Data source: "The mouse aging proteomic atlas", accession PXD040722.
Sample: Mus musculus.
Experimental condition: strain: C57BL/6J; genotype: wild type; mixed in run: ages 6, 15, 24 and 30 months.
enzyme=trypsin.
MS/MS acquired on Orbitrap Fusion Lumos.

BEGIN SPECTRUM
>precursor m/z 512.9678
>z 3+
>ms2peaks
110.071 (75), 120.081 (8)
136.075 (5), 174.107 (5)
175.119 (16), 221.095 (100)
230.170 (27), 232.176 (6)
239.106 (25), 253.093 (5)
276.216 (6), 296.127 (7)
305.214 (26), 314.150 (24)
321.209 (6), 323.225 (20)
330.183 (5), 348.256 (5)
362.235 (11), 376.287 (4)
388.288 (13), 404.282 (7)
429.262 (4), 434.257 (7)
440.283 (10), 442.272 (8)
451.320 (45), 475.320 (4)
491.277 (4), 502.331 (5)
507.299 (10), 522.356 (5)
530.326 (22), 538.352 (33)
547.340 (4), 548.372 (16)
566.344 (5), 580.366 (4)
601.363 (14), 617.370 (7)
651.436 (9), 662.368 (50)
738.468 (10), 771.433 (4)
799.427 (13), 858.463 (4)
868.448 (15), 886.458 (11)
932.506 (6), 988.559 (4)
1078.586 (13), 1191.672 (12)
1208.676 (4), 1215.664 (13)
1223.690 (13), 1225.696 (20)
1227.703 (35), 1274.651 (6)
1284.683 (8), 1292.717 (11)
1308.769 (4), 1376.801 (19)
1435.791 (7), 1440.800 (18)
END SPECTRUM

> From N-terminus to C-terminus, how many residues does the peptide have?
Number of residues: 8.

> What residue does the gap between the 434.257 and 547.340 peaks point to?
Observed 113.083, residue mass 113.084, matched to leucine or isoleucine (L/I).

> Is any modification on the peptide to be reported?
Yes, modified as follows: a TMTpro tag on the N-terminus and a TMTpro tag on K8.

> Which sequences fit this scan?
(tmtpro)-ELDHSISK(tmtpro)
How sure: secure

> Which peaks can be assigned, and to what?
[(451.320, "y1"), (538.352, "y2"), (651.436, "y3"), (738.468, "y4"), (434.257, "b1"), (547.340, "b2"), (662.368, "b3"), (799.427, "b4"), (886.458, "b5"), (429.262, "y5-H2O^2+"), (868.448, "b5-H2O"), (771.433, "a4"), (858.463, "a5"), (110.071, "immonium H"), (305.214, "whole tag")]